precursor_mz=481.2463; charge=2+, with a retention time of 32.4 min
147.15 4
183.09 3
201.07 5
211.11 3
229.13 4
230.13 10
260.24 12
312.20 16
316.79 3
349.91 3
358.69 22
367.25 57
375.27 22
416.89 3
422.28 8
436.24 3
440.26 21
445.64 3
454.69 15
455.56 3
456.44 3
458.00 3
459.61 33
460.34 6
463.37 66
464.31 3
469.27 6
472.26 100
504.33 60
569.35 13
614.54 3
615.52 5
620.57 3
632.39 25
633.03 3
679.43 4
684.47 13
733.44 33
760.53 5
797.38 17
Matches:
  EVTQEDLK	99%
Monoisotopic mass: 960.4764 Da
Error: +1.7 ppm
Matched intensity: 65%
From protein: Alkyl hydroperoxide reductase C (ahpC, P0A0B5)
Measured neutral mass: 960.478 Da
Order not fixed by the main ion series: none
Annotation: y1 147.15, y2 260.24, y3 375.27, y4 504.33, y5 632.39, y5++ 316.79, y6 733.44, y6++ 367.25, y7++ 416.89, b2 229.13, b2-H2O 211.11, b3-H2O 312.20, b4-H2O 440.26, b5-H2O 569.35, b6-H2O 684.47, b7-H2O 797.38, prec-H2O++ 472.26

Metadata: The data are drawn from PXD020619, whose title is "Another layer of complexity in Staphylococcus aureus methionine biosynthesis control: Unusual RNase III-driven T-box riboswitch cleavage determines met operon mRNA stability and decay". The sample comes from Staphylococcus aureus subsp. aureus str. Newman. Proteins were subjected to digestion with trypsin. Fragment ions were generated by CID. Low-resolution MS/MS; allow 0.5 m/z on fragment masses.